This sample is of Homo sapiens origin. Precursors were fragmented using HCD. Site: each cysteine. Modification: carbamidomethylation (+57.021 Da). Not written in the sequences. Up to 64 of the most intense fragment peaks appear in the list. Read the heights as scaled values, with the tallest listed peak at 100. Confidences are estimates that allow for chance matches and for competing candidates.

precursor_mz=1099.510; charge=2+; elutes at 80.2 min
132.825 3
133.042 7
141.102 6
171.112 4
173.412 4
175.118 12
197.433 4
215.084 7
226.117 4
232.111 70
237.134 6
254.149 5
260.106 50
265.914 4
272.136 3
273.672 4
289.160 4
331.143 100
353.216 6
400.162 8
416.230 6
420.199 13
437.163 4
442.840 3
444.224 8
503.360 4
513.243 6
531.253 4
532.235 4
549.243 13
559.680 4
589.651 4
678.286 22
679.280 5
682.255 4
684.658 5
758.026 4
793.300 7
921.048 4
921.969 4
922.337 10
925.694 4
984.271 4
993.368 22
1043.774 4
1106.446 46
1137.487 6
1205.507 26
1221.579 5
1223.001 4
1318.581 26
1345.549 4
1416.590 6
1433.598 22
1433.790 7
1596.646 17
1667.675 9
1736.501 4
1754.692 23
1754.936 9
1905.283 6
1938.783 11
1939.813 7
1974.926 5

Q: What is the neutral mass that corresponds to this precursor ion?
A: M = (m/z − 1.00728) × 2 = 2197.005 Da.

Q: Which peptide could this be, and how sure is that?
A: CVALSAYDLVLAEDEEMNR - 99%

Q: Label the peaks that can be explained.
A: 175.12 = y(1); 289.16 = y(2); 420.20 = y(3); 549.24 = y(4); 678.29 = y(5); 793.30 = y(6); 260.11 = b(2); 331.14 = b(3); 444.22 = b(4); 531.25 = b(5); 272.14 = y(2)-NH3; 513.24 = b(5)-H2O; 133.04 = a(1); 232.11 = a(2); 416.23 = a(4); 171.11 = VA internal; 437.16 = SAYD internal

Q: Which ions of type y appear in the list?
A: y1, y2, y3, y4, y5 and y6.

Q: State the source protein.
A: Guanine nucleotide-binding protein G(i) subunit alpha-2 (GNAI2, P04899), residues 225 to 243.